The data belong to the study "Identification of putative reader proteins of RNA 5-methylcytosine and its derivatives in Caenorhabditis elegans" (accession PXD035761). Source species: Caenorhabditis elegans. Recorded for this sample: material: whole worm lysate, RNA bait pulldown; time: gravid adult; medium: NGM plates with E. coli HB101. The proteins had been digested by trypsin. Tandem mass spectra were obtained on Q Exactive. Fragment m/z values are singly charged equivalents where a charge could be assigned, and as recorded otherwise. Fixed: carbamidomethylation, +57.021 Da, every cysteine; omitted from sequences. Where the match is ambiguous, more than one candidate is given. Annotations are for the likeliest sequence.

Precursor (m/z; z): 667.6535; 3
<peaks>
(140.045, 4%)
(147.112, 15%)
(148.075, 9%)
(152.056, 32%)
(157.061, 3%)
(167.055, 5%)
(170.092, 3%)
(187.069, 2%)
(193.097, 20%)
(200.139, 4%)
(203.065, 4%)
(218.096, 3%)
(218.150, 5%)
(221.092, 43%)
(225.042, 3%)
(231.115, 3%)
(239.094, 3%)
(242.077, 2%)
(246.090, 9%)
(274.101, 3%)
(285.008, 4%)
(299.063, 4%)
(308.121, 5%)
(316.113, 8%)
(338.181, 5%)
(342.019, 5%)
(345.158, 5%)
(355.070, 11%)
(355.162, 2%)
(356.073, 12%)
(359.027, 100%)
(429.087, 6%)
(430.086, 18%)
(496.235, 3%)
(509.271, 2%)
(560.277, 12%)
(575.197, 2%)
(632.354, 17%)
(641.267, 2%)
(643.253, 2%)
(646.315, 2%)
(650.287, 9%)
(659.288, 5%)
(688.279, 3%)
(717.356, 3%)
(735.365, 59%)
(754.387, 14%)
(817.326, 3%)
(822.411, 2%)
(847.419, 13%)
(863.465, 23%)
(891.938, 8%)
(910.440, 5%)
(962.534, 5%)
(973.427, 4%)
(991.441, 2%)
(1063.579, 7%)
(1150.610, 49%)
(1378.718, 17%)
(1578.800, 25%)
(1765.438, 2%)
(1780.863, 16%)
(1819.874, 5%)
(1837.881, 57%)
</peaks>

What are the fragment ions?
y1 +K at 147.112 | y2 +A at 218.150 | y4 +QY at 509.271 | y6 +PE at 735.365 | y7 +K at 863.465 | y8 +V at 962.534 | y9 +T at 1063.579 | y10 +S at 1150.610 | y11 2+ +I at 632.354 | y12 +N[Deamidated] at 1378.718 | y13 2+ +E at 754.387 | y14 +A at 1578.800 | y15 2+ +D at 847.419 | y16 +S at 1780.863 | y17 +G at 1837.881 | b2 +YG at 221.092 | b3 +S at 308.121 | y2-H2O at 200.139 | y6-H2O at 717.356 | y17-H2O at 1819.874 | y17-H2O 2+ at 910.440 | a2 at 193.097 | DA internal at 187.069 | SD internal at 203.065 | SDA internal at 274.101 | DAE internal at 316.113 | PEQ internal at 355.162

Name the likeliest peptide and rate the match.
YGSDAEN[Deamidated]ISTVKPEQYAK (prob. 98%)

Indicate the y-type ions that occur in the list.
y1, y2, y4, y6, y7, y8, y9, y10, y11, y12, y13, y14, y15, y16 and y17.

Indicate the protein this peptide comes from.
1-phosphatidylinositol-5-phosphate 4-kinase (ppk-2, Q9BL73), residues 373 to 390.

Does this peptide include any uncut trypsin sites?
No missed sites.

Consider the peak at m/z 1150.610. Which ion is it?
That peak, m/z 1150.610, is y10: the last 10 residues (STVKPEQYAK), charge 1+.